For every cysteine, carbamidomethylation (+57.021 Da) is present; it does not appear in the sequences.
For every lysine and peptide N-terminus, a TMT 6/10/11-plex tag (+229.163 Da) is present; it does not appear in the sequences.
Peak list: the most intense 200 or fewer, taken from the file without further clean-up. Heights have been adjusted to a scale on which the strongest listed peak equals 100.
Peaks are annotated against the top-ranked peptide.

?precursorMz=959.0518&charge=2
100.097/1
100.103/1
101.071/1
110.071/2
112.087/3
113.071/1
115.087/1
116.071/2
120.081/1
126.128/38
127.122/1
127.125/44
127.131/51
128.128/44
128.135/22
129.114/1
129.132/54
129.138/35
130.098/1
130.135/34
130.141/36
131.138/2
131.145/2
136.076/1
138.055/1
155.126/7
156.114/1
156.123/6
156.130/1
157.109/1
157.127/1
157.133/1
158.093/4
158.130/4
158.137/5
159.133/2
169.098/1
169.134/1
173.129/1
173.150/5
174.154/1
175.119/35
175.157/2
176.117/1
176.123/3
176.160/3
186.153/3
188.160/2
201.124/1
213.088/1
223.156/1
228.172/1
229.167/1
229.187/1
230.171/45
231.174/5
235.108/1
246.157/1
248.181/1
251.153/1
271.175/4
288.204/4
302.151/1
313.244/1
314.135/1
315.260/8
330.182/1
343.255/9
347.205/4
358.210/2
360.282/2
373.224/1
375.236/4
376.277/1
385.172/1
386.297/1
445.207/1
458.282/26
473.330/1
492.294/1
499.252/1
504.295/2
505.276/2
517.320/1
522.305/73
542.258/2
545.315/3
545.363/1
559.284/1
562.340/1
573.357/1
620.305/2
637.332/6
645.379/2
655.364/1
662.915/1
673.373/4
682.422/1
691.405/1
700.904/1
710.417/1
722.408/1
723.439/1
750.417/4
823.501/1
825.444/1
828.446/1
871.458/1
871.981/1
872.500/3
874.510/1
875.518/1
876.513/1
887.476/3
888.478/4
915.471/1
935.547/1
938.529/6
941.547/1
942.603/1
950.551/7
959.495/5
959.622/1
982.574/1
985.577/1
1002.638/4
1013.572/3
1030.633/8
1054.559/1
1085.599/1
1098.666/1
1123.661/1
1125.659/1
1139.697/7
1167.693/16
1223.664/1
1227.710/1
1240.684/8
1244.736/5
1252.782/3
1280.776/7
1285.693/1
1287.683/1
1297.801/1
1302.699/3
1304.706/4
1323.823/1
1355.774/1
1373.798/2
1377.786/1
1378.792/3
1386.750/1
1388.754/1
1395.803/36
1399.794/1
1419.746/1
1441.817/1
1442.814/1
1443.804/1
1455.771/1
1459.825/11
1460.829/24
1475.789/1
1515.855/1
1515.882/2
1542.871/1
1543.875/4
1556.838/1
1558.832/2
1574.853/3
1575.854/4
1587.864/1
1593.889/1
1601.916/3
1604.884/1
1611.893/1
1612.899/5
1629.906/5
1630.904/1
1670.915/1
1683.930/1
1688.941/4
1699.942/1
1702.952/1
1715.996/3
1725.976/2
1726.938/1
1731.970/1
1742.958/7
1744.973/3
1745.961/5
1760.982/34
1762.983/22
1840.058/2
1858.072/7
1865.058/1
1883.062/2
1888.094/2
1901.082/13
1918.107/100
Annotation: 101.071 imm Q, 110.071 imm H, 112.087 imm R-17, 120.081 imm F, 126.128 reporter ion, 127.122 reporter ion, 127.125 reporter ion, 127.131 reporter ion, 128.128 reporter ion, 128.135 reporter ion, 129.114 imm R, 129.132 reporter ion, 129.138 reporter ion, 130.135 reporter ion, 130.141 reporter ion, 131.138 reporter ion, 131.145 reporter ion, 157.109 y1-18, 158.093 y1-17, 173.129 internal SL-28, 175.119 y1, 176.123 y1 M+1, 201.124 internal SL, 223.156 internal HI-28, 230.171 tag ion, 231.174 tag ion M+1, 235.108 internal FS, 251.153 internal HI, 271.175 y2-17, 288.204 y2, 315.260 a1, 343.255 b1, 358.210 y3-17, 375.236 y3, 458.282 b2, 504.295 y4-18, 505.276 y4-17, 517.320 a3, 522.305 y4, 545.315 b3, 573.357 internal SQK, 620.305 y5-17, 637.332 y5, 645.379 a4, 655.364 b4-18, 673.373 b4, 710.417 internal SQKH, 723.439 internal KHID, 750.417 y6, 887.476 y7, 1002.638 a5, 1030.633 b5, 1139.697 a6, 1167.693 b6, 1227.710 y8-17, 1244.736 y8, 1252.782 a7, 1280.776 b7, 1355.774 y9-17, 1377.786 b8-18, 1395.803 b8, 1441.817 y10-18, 1442.814 y10-18 M+1, 1459.825 y10, 1542.871 b9, 1556.838 y11-18, 1574.853 y11, 1575.854 y11 M+1, 1601.916 a10, 1611.893 b10-18, 1629.906 b10, 1630.904 b10 M+1, 1725.976 b11-17
Putative peptide: LDSQKHIDFSLR (confidence 99%)
Mods: only the fixed ones
Molecular formula: C80[13C]8H143N21[15N]2O24
Precursor error: +0.3 ppm
Bond coverage: 11 of 11
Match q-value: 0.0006
Measured neutral mass: 1916.089 Da
Order not shown by the fragments: none

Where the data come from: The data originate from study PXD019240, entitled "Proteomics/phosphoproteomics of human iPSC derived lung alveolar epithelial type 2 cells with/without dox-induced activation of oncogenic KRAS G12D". The sample was prepared from Homo sapiens. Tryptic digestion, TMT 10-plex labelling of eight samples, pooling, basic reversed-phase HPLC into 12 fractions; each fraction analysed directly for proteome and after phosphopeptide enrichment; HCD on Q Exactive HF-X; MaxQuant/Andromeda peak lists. The protease here was trypsin. Acquisition was done on Q Exactive HF-X. Multiply charged fragments may be listed at their singly charged m/z, since the data were charge-deconvoluted.